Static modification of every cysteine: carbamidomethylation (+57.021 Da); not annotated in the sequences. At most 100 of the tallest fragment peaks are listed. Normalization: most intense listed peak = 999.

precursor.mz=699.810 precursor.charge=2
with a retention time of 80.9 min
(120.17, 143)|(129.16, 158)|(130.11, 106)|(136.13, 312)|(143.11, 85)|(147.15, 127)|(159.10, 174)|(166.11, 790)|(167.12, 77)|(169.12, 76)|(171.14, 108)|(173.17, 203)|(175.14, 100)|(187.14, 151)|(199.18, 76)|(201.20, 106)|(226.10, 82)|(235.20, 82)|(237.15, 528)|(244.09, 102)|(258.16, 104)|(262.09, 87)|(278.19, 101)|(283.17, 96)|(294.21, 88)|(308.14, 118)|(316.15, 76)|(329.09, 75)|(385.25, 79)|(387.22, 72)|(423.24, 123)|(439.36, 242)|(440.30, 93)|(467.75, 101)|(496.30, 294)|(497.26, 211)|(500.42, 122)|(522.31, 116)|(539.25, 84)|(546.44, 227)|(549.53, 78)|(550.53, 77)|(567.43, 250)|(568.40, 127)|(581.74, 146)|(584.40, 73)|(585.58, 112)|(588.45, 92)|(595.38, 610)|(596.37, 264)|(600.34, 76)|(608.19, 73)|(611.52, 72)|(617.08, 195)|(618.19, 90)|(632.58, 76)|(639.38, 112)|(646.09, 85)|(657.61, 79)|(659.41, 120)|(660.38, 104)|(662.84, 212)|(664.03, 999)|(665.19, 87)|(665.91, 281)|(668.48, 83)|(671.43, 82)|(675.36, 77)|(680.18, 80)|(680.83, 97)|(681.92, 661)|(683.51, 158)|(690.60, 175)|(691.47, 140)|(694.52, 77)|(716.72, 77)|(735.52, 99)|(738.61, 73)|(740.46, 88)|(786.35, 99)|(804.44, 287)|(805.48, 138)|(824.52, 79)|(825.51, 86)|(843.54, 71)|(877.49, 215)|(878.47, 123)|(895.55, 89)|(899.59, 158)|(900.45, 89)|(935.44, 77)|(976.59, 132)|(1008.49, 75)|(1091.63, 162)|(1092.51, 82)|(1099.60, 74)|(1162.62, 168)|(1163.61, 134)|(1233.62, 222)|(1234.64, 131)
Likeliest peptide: DWHGVPGQVDAAM[Oxidation]
Confidence: 0.99
Mods: oxidation on M13 | Formula: C60H87N17O20S | Calculated monoisotopic mass: 1397.6034 Da | Cleavages seen: 9 of 12 | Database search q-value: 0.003 | Source protein: Vitronectin (VTN, P04004) | Protein's organism: Homo sapiens | Measured neutral mass: 1397.605 Da | Order not shown by the fragments: D1-W2, P6-Q8
Peaks accounted for: 159.10 [W immonium] | 166.11 [y1] | 237.15 [y2] | 308.14 [y3] | 423.24 [y4] | 439.36 [b3] | 440.30 [b3 13C] | 496.30 [b4] | 522.31 [y5] | 549.53 [y11^2] | 567.43 [a5] | 595.38 [b5] | 596.37 [b5 13C] | 675.36 [b6-17] | 804.44 [y8] | 805.48 [y8 13C] | 877.49 [b8] | 878.47 [b8 13C] | 976.59 [b9] | 1091.63 [b10] | 1092.51 [b10 13C] | 1162.62 [b11] | 1163.61 [b11 13C] | 1233.62 [b12] | 1234.64 [b12 13C]

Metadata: Sample from Homo sapiens. Experimental condition: material: neuron-derived exosomes from blood plasma; extract: L1CAM immunocapture, S-trap tryptic digest. Proteins were subjected to digestion with trypsin. Acquisition: HCD on Orbitrap Fusion. Expect fragment mass errors of up to 0.5 m/z.